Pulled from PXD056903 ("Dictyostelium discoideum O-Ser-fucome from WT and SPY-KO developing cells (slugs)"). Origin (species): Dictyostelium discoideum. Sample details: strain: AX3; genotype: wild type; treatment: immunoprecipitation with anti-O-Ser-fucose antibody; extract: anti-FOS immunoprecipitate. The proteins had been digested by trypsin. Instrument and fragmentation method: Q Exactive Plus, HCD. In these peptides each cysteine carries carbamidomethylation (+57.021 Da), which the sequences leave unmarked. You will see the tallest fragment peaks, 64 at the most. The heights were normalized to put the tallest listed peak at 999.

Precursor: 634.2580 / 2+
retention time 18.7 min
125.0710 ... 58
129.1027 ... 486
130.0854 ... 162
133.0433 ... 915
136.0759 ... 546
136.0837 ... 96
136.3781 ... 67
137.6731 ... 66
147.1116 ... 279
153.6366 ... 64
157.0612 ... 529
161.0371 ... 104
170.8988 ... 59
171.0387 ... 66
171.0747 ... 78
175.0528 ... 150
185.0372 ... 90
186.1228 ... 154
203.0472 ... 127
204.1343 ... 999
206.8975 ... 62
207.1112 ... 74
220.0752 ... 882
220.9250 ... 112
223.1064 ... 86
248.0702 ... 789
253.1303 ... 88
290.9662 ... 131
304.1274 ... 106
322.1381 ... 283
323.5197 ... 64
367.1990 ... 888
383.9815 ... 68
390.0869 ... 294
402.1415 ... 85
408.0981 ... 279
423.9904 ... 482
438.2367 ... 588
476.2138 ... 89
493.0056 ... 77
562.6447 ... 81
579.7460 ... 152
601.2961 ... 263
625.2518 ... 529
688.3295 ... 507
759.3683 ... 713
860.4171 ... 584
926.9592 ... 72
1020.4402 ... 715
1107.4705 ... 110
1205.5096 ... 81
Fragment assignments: 129.1027 y1-H2O; 130.0854 y1-NH3; 133.0433 a1; 136.0759 imm(Y); 147.1116 y1; 186.1228 y2-H2O; 204.1343 y2; 220.0752 a2; 248.0702 b2; 304.1274 int. ASY-H2O; 322.1381 int. ASY; 367.1990 y3; 390.0869 b3-H2O; 408.0981 b3; 438.2367 y4; 601.2961 y5; 625.2518 precursor-H2O²⁺; 688.3295 y6; 759.3683 y7; 860.4171 y8; 1020.4402 y9; 1107.4705 y10
Candidate sequences:
- CSCTASYAYGK, 0.99
Elemental formula: C52H78N14O19S2; Calculated monoisotopic mass: 1266.5009 Da; Intensity explained: 77%; Bonds covered: 10 of 10; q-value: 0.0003; Taxon: Dictyostelium discoideum; Residues the ladder does not order: none